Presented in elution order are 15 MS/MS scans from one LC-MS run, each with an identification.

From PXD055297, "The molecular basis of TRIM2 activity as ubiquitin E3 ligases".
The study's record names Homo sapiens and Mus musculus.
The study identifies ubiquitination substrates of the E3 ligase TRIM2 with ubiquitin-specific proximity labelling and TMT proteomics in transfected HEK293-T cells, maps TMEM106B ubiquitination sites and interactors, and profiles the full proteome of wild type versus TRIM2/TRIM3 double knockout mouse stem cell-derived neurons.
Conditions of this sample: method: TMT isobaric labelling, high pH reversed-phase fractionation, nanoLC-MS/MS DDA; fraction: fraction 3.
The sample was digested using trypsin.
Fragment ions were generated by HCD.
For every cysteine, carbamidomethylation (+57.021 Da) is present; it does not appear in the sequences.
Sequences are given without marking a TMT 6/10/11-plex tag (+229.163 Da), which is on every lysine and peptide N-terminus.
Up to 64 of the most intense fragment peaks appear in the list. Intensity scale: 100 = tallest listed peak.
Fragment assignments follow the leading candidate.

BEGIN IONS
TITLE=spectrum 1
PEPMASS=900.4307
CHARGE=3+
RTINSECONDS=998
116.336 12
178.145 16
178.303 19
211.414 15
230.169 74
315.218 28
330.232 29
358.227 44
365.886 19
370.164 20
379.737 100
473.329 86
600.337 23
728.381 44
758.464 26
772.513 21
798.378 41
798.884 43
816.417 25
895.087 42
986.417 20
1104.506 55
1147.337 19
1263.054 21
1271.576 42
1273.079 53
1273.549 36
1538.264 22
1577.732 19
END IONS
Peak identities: 230.169 is intact tag | 315.218 is y3^2+ | 330.232 is a1 | 358.227 is b1 | 379.737 is y4^2+ | 473.329 is y2 | 600.337 is b3 | 728.381 is b4 | 758.464 is y4 | 798.378 is y13^2+ | 798.884 is y13^2+ M+1 | 1104.506 is b8 | 1577.732 is y13-18
Rank 1: QNQQSSSDSGSSSTSEDERPK [0.90]
Modified residues: only the fixed ones
Share of listed intensity explained: 60%
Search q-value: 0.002
Stretches of unproven order: N2-Q3, S5-D8, S9-D17, P20-K21

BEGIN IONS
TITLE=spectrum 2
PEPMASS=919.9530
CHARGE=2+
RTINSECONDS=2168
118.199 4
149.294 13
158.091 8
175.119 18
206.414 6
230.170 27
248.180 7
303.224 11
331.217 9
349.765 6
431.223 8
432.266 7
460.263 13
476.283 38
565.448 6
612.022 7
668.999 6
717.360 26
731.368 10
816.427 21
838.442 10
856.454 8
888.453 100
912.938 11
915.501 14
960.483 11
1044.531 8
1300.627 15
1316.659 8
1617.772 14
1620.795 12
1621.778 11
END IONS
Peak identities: 158.091 is y1-17 | 175.119 is y1 | 230.170 is intact tag | 303.224 is a1 | 331.217 is b1 | 432.266 is a2 | 460.263 is b2 | 476.283 is y4 | 717.360 is b4 | 731.368 is y7-64 | 816.427 is b5 | 915.501 is b6 | 1044.531 is b7
Rank 1: TEQEVVEGM[+15.9949]DISTR [0.99]
Modified residues: oxidation on M9
Share of listed intensity explained: 44%
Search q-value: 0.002
Stretches of unproven order: Q3-E4, G8-D10, I11-T13

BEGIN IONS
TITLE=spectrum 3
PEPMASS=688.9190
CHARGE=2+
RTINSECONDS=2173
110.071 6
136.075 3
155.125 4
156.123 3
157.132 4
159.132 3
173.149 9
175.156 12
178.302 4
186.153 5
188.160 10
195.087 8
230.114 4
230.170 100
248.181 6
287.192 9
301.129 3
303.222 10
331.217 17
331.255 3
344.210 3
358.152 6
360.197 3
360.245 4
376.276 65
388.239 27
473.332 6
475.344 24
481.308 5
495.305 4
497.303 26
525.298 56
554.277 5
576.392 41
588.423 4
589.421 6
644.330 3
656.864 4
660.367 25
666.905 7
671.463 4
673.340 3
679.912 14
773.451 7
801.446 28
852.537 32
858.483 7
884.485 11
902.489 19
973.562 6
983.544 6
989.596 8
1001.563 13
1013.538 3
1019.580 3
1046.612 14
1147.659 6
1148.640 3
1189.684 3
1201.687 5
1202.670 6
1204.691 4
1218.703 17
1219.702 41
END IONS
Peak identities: 110.071 is H immonium | 136.075 is Y immonium | 195.087 is internal GH | 230.170 is intact tag | 301.129 is internal HY | 303.222 is a1 | 331.217 is b1 | 358.152 is internal GHY | 360.245 is a2 | 376.276 is y1 | 388.239 is b2 | 475.344 is y2 | 495.305 is y6^2+ | 497.303 is a3 | 525.298 is b3 | 576.392 is y3 | 671.463 is y4-18 | 679.912 is prec-18^2+ | 773.451 is a5 | 801.446 is b5 | 852.537 is y5 | 884.485 is b6-18 | 902.489 is b6 | 973.562 is a7 | 983.544 is b7-18 | 989.596 is y6 | 1001.563 is b7 | 1046.612 is y7
Rank 1: TGHYLTVK [0.99]
Modified residues: only the fixed ones
Share of listed intensity explained: 70%
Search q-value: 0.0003
Stretches of unproven order: Y4-L5

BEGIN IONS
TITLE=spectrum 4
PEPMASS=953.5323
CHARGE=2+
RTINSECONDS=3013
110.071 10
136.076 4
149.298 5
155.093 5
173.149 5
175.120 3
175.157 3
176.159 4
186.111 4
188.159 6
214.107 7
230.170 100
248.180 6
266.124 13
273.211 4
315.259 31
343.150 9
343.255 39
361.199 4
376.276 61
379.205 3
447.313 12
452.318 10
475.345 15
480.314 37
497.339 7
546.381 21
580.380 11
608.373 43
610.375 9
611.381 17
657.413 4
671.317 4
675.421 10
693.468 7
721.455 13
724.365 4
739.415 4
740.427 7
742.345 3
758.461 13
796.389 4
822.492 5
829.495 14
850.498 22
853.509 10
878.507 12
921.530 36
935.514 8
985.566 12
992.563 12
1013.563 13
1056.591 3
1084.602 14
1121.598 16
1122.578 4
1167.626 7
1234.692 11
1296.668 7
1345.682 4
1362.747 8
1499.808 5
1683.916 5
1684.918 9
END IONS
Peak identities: 110.071 is H immonium | 136.076 is Y immonium | 230.170 is intact tag | 266.124 is internal HQ | 315.259 is a1 | 343.255 is b1 | 376.276 is y1 | 452.318 is a2 | 475.345 is y2 | 480.314 is b2 | 546.381 is y3 | 580.380 is a3 | 608.373 is b3 | 657.413 is y4-18 | 675.421 is y4 | 721.455 is b4 | 758.461 is y5-64 | 829.495 is y6-64 | 850.498 is b5 | 921.530 is prec-64^2+ | 985.566 is a6 | 992.563 is y7-64 | 1013.563 is b6 | 1084.602 is b7 | 1121.598 is y8-64 | 1234.692 is y9-64 | 1362.747 is y10-64 | 1499.808 is y11-64
Rank 1: IHQIEYAM[+15.9949]EAVK [0.99]
Modified residues: oxidation on M8
Share of listed intensity explained: 73%
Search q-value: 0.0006
Stretches of unproven order: none

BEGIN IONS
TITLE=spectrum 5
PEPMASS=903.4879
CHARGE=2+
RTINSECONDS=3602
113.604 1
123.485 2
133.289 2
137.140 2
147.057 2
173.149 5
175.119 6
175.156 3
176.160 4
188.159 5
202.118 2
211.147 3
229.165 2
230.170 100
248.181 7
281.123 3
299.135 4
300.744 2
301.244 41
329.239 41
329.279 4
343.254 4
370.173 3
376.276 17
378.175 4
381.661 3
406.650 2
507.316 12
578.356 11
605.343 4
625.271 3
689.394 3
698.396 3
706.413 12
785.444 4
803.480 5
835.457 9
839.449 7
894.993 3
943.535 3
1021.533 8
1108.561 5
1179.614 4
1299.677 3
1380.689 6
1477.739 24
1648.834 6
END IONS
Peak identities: 230.170 is intact tag | 281.123 is internal PSN-18 | 299.135 is internal PSN | 301.244 is a1 | 329.239 is b1 | 370.173 is internal PSNA | 376.276 is y1 | 507.316 is y2 | 578.356 is y3 | 689.394 is y4-17 | 698.396 is b5 | 706.413 is y4 | 785.444 is b6 | 835.457 is y5 | 1021.533 is y6 | 1108.561 is y7 | 1179.614 is y8 | 1299.677 is b10 | 1380.689 is y10 | 1477.739 is y11
Rank 1: VPSNASWEQAMK [0.99]
Modified residues: only the fixed ones
Share of listed intensity explained: 77%
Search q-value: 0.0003
Stretches of unproven order: S3-N4

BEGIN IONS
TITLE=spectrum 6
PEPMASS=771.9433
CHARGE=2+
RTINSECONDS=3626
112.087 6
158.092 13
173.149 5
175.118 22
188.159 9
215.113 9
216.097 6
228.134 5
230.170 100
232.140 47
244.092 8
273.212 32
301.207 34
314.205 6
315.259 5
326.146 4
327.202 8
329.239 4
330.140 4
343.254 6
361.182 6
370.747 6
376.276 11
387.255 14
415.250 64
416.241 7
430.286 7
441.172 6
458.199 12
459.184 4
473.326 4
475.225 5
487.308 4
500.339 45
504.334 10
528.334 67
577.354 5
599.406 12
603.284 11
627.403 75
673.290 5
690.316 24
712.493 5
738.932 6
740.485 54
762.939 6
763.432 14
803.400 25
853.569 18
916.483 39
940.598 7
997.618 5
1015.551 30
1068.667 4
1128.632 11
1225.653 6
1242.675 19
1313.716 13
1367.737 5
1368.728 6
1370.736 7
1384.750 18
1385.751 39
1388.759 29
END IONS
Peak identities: 112.087 is R-17 immonium | 158.092 is y1-17 | 175.118 is y1 | 215.113 is y2-17 | 216.097 is internal SGA | 228.134 is internal NL | 230.170 is intact tag | 232.140 is y2 | 244.092 is internal NE | 273.212 is a1 | 301.207 is b1 | 314.205 is internal LLS | 327.202 is internal NLV | 330.140 is internal SGAN | 361.182 is y3 | 387.255 is a2 | 415.250 is b2 | 458.199 is y4-17 | 475.225 is y4 | 500.339 is a3 | 528.334 is b3 | 599.406 is a4 | 603.284 is y6 | 627.403 is b4 | 673.290 is y7-17 | 690.316 is y7 | 712.493 is a5 | 740.485 is b5 | 762.939 is prec-18^2+ | 763.432 is prec-17^2+ | 803.400 is y8 | 853.569 is b6 | 916.483 is y9 | 940.598 is b7 | 997.618 is b8 | 1015.551 is y10 | 1068.667 is b9 | 1128.632 is y11 | 1225.653 is y12-17 | 1242.675 is y12
Rank 1: ANLVLLSGANEGR [0.99]
Modified residues: only the fixed ones
Share of listed intensity explained: 80%
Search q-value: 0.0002
Stretches of unproven order: none

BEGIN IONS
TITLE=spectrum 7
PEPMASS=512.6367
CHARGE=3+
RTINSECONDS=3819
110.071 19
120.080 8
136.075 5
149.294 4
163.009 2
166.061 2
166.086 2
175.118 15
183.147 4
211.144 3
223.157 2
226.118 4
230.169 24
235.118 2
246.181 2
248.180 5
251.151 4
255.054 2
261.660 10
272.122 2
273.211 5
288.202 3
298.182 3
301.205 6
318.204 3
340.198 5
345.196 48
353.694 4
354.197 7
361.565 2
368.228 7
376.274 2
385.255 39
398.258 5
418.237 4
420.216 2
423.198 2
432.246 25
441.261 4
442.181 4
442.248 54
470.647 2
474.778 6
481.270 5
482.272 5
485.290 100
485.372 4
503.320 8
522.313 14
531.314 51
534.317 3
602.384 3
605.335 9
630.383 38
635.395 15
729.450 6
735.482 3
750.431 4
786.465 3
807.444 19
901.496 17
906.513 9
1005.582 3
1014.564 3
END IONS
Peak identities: 110.071 is H immonium | 175.118 is y1 | 183.147 is internal PL-28 | 211.144 is internal PL | 223.157 is internal LH-28 | 230.169 is intact tag | 235.118 is internal HP | 251.151 is internal LH | 261.660 is y4^2+ | 272.122 is internal VGD | 273.211 is a1 | 288.202 is y2 | 301.205 is b1 | 318.204 is y5^2+ | 368.228 is y3-17 | 385.255 is y3 | 423.198 is internal GDLH | 432.246 is b2 | 503.320 is a3 | 522.313 is y4 | 531.314 is b3 | 602.384 is a4 | 630.383 is b4 | 635.395 is y5 | 729.450 is b5 | 786.465 is b6 | 807.444 is y7 | 901.496 is b7 | 906.513 is y8 | 1005.582 is y9
Rank 1: AMVVVGDLHPLR [0.99]
Modified residues: only the fixed ones
Share of listed intensity explained: 53%
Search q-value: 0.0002
Stretches of unproven order: none

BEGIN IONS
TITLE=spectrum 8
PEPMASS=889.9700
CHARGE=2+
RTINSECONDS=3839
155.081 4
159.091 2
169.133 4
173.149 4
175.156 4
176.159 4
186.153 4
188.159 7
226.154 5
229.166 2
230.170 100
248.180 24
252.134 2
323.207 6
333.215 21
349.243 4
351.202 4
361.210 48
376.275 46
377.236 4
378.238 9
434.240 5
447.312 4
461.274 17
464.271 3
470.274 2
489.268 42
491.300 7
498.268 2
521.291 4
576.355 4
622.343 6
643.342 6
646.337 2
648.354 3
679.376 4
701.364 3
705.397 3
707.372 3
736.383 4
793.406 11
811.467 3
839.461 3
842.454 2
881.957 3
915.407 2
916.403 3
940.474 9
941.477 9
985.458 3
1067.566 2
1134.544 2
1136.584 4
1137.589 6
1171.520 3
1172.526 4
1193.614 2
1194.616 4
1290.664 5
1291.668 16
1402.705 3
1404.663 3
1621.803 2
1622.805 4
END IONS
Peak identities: 155.081 is internal PG | 230.170 is intact tag | 252.134 is internal PGP | 333.215 is a1 | 351.202 is internal PGPV | 361.210 is b1 | 376.275 is y1 | 461.274 is a2 | 489.268 is b2 | 491.300 is y2 | 498.268 is internal PGPVF | 622.343 is y3 | 643.342 is b4 | 736.383 is y4 | 793.406 is y5 | 811.467 is a6 | 839.461 is b6 | 940.474 is y6 | 941.477 is y6 M+1 | 1193.614 is y9 | 1290.664 is y10
Rank 1: MQPGPVFGNMDK [0.99]
Modified residues: only the fixed ones
Share of listed intensity explained: 65%
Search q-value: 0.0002
Stretches of unproven order: P5-V6

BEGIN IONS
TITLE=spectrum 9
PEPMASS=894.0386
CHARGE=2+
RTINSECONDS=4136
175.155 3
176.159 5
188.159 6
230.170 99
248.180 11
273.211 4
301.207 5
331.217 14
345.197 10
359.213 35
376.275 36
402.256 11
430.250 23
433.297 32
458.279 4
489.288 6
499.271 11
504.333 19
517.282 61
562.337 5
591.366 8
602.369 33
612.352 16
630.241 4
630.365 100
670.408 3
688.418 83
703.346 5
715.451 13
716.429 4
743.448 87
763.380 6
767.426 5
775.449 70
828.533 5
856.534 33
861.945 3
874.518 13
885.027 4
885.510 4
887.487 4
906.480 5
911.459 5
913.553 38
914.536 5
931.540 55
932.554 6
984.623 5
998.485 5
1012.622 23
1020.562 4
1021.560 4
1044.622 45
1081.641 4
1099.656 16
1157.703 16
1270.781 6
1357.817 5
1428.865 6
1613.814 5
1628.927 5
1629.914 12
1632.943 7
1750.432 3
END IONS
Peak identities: 230.170 is intact tag | 331.217 is a1 | 359.213 is b1 | 376.275 is y1 | 402.256 is a2 | 430.250 is b2 | 433.297 is y2 | 489.288 is a3 | 499.271 is b3-18 | 504.333 is y3 | 517.282 is b3 | 591.366 is y4 | 602.369 is a4 | 612.352 is b4-18 | 630.365 is b4 | 670.408 is y5-18 | 688.418 is y5 | 715.451 is a5 | 743.448 is b5 | 775.449 is y6 | 828.533 is a6 | 856.534 is b6 | 874.518 is y7 | 885.027 is prec-18^2+ | 913.553 is b7 | 931.540 is y8 | 984.623 is a8 | 1012.622 is b8 | 1044.622 is y9 | 1081.641 is b9-18 | 1099.656 is b9 | 1157.703 is y10 | 1270.781 is y11 | 1357.817 is y12 | 1428.865 is y13
Rank 1: EASLILGVSPSAGK [0.99]
Modified residues: only the fixed ones
Share of listed intensity explained: 87%
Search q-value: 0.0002
Stretches of unproven order: none

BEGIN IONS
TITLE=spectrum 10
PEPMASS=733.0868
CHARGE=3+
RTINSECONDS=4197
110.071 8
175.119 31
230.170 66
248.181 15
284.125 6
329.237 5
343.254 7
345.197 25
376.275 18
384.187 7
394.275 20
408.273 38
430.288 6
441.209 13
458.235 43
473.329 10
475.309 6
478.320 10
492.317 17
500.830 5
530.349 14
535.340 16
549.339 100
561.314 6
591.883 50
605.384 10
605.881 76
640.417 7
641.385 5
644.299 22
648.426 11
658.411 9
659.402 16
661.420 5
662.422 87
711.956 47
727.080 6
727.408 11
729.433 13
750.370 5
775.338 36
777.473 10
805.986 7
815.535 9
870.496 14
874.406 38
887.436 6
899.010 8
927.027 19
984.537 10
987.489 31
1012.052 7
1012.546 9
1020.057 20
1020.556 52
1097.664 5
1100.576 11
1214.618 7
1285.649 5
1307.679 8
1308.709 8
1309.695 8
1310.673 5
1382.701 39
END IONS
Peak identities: 175.119 is y1 | 230.170 is intact tag | 284.125 is internal EGP | 345.197 is b1 | 384.187 is y3-17 | 408.273 is b3^2+ | 430.288 is a2 | 441.209 is y4-17 | 458.235 is y4 | 492.317 is b5^2+ | 549.339 is b6^2+ | 605.881 is b7^2+ | 644.299 is y6 | 662.422 is b8^2+ | 711.956 is b9^2+ | 727.080 is prec-18^3+ | 727.408 is prec-17^3+ | 775.338 is y7 | 777.473 is b10^2+ | 805.986 is b11^2+ | 815.535 is b3 | 874.406 is y8 | 899.010 is b13^2+ | 927.027 is y15^2+ | 987.489 is y9 | 1097.664 is b6 | 1100.576 is y10 | 1214.618 is y11 | 1285.649 is y12 | 1382.701 is y13
Rank 1: DLKPANILVMGEGPER [0.99]
Modified residues: only the fixed ones
Share of listed intensity explained: 66%
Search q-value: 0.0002
Stretches of unproven order: L2-K3, P14-E15

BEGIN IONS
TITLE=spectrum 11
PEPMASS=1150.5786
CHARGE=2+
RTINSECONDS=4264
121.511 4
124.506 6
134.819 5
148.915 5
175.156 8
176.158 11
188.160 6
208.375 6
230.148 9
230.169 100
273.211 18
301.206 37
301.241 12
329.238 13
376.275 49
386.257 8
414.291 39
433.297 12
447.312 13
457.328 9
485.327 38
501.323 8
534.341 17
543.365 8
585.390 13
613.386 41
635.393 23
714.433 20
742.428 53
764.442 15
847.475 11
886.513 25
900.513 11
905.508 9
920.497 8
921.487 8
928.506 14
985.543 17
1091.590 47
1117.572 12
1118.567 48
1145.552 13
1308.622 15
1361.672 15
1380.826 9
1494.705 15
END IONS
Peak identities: 230.169 is intact tag | 273.211 is a1 | 301.206 is b1 | 376.275 is y1 | 414.291 is b2 | 447.312 is y2 | 457.328 is a3 | 485.327 is b3 | 534.341 is y3 | 585.390 is a4 | 613.386 is b4 | 635.393 is y4 | 714.433 is a5 | 742.428 is b5 | 847.475 is y6-64 | 900.513 is a6 | 928.506 is b6 | 1091.590 is y8-64 | 1118.567 is prec-64^2+ | 1145.552 is b8
Rank 1: ALAQEWGCPFM[+15.9949]ETSAK [0.99]
Modified residues: oxidation on M11
Share of listed intensity explained: 69%
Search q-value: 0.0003
Stretches of unproven order: G7-C8, P9-E12

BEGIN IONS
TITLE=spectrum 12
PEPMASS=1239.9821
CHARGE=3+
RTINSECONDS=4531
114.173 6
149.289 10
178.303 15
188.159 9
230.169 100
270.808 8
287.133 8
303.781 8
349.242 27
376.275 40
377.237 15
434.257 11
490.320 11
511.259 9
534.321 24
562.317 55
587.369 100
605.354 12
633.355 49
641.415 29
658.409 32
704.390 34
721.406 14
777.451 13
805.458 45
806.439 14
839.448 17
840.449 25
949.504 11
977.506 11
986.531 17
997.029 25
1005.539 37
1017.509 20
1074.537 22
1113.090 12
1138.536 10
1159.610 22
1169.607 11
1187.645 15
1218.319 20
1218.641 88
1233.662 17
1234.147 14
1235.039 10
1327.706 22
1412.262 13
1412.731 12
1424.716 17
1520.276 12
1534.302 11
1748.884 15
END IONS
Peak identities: 230.169 is intact tag | 349.242 is a1 | 376.275 is y1 | 377.237 is b1 | 434.257 is b2 | 490.320 is y2 | 534.321 is a3 | 562.317 is b3 | 587.369 is y3 | 605.354 is a4 | 633.355 is b4 | 658.409 is y4 | 704.390 is b5 | 997.029 is y17-17^2+ | 1005.539 is y7 | 1074.537 is b9-64 | 1113.090 is y20^2+ | 1138.536 is b9 | 1159.610 is y9 | 1169.607 is y21^2+ | 1233.662 is y23^2+ | 1327.706 is y11 | 1534.302 is y29-17^2+
Rank 1: FGQAATM[+15.9949]EGIGAIGGTPPAFNRPAPGAEFAPNK selected as M+1 [0.90]
Modified residues: oxidation on M7
Share of listed intensity explained: 58%
Stretches of unproven order: T6-G9, G11-A12, G14-R22, P23-A24, P25-G26, A27-F29

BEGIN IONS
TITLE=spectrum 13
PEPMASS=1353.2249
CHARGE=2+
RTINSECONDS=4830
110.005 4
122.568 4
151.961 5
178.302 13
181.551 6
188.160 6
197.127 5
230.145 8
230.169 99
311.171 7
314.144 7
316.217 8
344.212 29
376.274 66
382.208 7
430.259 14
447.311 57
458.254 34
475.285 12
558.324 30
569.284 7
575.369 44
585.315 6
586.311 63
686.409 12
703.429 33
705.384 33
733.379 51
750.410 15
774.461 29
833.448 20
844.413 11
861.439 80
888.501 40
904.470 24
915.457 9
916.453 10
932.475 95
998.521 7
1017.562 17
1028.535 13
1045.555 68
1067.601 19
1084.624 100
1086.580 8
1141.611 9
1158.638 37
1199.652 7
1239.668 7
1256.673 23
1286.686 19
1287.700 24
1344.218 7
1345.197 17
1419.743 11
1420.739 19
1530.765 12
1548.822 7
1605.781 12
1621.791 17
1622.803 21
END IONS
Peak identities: 197.127 is internal PV | 230.169 is intact tag | 311.171 is internal PVN | 314.144 is internal NAQ | 316.217 is a1 | 344.212 is b1 | 376.274 is y1 | 382.208 is internal PVNA | 430.259 is a2 | 447.311 is y2 | 458.254 is b2 | 558.324 is a3 | 569.284 is b3-17 | 575.369 is y3 | 586.311 is b3 | 703.429 is y4 | 705.384 is a4 | 733.379 is b4 | 774.461 is y5 | 833.448 is a5 | 844.413 is b5-17 | 861.439 is b5 | 888.501 is y6 | 915.457 is b6-17 | 916.453 is b6-17 M+1 | 932.475 is b6 | 1017.562 is a7 | 1028.535 is b7-17 | 1045.555 is b7 | 1067.601 is y8-17 | 1084.624 is y8 | 1141.611 is b8-17 | 1158.638 is b8 | 1199.652 is y9 | 1256.673 is y10 | 1286.686 is b9 | 1287.700 is b9 M+1 | 1344.218 is prec-18^2+ | 1419.743 is y11 | 1420.739 is y11 M+1 | 1530.765 is y12-17
Rank 1: NNQFQALLQYGDPVNAQQAK [0.99]
Modified residues: only the fixed ones
Share of listed intensity explained: 86%
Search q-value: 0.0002
Stretches of unproven order: P13-V14

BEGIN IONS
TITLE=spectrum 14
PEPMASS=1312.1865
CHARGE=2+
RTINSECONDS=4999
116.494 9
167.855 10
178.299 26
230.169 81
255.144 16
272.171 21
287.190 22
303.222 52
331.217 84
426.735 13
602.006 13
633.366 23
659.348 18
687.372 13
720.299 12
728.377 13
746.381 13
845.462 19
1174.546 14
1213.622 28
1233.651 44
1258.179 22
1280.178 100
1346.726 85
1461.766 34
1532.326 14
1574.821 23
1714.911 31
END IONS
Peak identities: 230.169 is intact tag | 255.144 is y2-17 | 272.171 is y2 | 303.222 is a1 | 331.217 is b1 | 633.366 is y5 | 659.348 is b5 | 728.377 is b6-18 | 746.381 is b6 | 845.462 is b7 | 1213.622 is b11-64 | 1233.651 is y12 | 1280.178 is prec-64^2+ | 1346.726 is y13 | 1461.766 is y14 | 1574.821 is y15 | 1714.911 is y17-64
Rank 1: TPGSSSVGM[+15.9949]LDLGGGSTQITFLPR [0.90]
Modified residues: oxidation on M9
Share of listed intensity explained: 80%
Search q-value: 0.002
Stretches of unproven order: P2-S5, G8-M9, G13-I19, T20-L22, P23-R24

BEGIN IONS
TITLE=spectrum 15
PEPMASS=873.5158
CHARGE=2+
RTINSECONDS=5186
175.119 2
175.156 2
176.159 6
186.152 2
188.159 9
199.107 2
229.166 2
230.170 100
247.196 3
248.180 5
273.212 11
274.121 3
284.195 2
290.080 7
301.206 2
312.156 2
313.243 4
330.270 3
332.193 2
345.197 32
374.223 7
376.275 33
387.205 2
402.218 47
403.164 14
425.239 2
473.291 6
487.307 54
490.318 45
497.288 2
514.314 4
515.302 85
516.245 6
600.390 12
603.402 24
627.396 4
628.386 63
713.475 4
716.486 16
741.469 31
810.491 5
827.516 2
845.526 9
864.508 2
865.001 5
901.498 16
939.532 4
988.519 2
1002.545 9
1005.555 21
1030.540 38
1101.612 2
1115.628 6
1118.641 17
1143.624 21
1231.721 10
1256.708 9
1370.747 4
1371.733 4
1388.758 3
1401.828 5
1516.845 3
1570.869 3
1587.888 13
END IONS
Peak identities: 230.170 is intact tag | 274.121 is internal LC | 284.195 is internal GII | 290.080 is internal CE | 345.197 is b1 | 374.223 is a2 | 376.275 is y1 | 387.205 is internal ILC | 402.218 is b2 | 403.164 is internal LCE | 473.291 is y2-17 | 487.307 is a3 | 490.318 is y2 | 497.288 is b3-18 | 515.302 is b3 | 516.245 is internal ILCE | 600.390 is a4 | 603.402 is y3 | 628.386 is b4 | 713.475 is a5 | 716.486 is y4 | 741.469 is b5 | 827.516 is y5-18 | 845.526 is y5 | 864.508 is prec-18^2+ | 865.001 is prec-17^2+ | 901.498 is b6 | 1002.545 is a7 | 1005.555 is y6 | 1030.540 is b7 | 1101.612 is y7-17 | 1115.628 is a8 | 1118.641 is y7 | 1143.624 is b8 | 1231.721 is y8 | 1256.708 is b9 | 1370.747 is b10 | 1401.828 is y10
Rank 1: DGIILCELINK [0.99]
Modified residues: only the fixed ones
Share of listed intensity explained: 88%
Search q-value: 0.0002
Stretches of unproven order: none